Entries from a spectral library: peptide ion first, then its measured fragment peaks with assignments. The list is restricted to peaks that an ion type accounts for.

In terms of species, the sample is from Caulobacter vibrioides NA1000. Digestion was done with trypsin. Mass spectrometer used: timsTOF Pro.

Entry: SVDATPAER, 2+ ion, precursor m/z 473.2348
858.448/2 = y(8)
759.362/100 = y(7)
741.348/4 = y(7)-H2O
644.341/7 = y(6)
626.323/7 = y(6)-H2O
573.299/22 = y(5)
375.191/4 = y(3)
371.678/4 = y(7)-NH3(2+)
302.133/15 = b(3)
288.118/5 = internal-DAT
287.135/5 = y(2)-NH3
284.119/4 = b(3)-H2O
Chance of being right: 99%